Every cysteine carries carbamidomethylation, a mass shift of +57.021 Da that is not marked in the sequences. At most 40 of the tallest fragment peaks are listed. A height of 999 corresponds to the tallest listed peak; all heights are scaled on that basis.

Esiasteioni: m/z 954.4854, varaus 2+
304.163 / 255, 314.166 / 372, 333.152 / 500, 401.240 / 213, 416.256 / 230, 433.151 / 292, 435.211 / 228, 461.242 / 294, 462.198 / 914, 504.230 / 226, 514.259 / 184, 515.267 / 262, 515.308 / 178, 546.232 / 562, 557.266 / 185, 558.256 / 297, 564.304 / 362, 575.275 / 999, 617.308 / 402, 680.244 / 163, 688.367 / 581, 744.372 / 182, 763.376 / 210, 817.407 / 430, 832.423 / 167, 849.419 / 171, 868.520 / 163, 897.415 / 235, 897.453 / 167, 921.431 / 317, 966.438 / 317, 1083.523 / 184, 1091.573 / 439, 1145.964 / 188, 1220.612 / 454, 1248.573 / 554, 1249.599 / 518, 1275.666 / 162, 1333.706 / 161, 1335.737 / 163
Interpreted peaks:
mz,ion
304.163,y2 +ER
564.304,y4 +LF
1091.573,y9
1220.612,y10 +E
1333.706,y11 +I
897.453,y15++
333.152,b3 +NFA
462.198,b4 +E
575.275,b5 +I
688.367,b6 +I
817.407,b7 +E
557.266,b5-H2O
558.256,b5-NH3
461.242,FAEI internal
Suggested sequence: NFAEIIEADEVLLFER - high
Modified residues: none; Chemical formula: C87H134N20O28; Theoretical neutral mass: 1906.9676 Da; Error: -6.0 ppm; Matched intensity: 47%; Bond coverage: 8 of 15; From protein: Ras-related GTP-binding protein B (RRAGB, Q5VZM2); Neutral mass: 1906.956 Da; Residues the ladder does not order: F2-A3, A8-L12, L13-F14, E15-R16

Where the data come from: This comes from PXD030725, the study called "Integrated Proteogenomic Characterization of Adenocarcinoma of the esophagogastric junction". The analysed material came from Homo sapiens. Sample conditions: material: esophagogastric junction tissue. Digestion protease: trypsin. The instrument was autoflex.